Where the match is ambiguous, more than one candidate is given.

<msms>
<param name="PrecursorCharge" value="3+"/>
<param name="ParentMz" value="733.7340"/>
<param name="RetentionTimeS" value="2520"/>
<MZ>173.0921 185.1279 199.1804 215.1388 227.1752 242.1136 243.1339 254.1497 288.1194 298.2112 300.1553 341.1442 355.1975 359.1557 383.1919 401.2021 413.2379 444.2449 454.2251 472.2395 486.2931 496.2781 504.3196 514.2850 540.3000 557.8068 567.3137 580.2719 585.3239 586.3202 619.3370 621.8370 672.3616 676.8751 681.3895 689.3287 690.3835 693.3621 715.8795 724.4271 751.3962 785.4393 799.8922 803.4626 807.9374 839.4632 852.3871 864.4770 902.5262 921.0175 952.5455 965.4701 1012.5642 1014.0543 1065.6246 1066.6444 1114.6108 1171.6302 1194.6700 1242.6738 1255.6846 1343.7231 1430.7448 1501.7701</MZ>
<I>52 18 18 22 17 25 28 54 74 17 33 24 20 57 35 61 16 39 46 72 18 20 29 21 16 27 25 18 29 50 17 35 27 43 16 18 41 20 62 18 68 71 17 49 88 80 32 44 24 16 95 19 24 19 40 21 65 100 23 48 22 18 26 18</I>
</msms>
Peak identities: 173.09: b(2), 185.13: int. AL, 199.18: int. LI-28, 227.18: int. LI, 288.12: b(3), 298.21: int. ALI, 300.16: int. DAL, 341.14: b(4)-18, 359.16: b(4), 401.20: int. LADT, 413.24: int. DALI, 444.24: a(5), 454.23: b(5)-18, 472.24: b(5), 496.28: int. PDVLA, 504.32: y(4), 557.81: y(10)^2, 567.31: b(6)-18, 585.32: b(6), 586.32: y(11)^2, 619.34: y(5), 621.84: y(12)^2, 672.36: y(13)^2, 690.38: y(6), 715.88: y(14)^2, 751.40: y(15)^2, 803.46: y(7), 807.94: y(16)^2, 864.48: y(17)^2, 902.53: y(8), 921.02: y(18)^2, 1014.05: y(20)^2, 1114.61: y(10), 1171.63: y(11), 1242.67: y(12), 1343.72: y(13), 1430.74: y(14), 1501.77: y(15)
Leading candidate: TADALILASTAGPDVLADTQKK
Conf.: very strong
Chemical formula: C95H163N25O34 | Monoisotopic mass: 2198.1794 Da | Bonds covered: 16 of 21 | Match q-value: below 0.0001

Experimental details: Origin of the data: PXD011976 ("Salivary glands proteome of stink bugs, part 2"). The sample originates from Nezara viridula. Sample conditions: material: salivary glands; sex and stage: mature female; extract: soluble protein extract, trypsin digest. Enzyme: trypsin. Measured on Q Exactive Plus.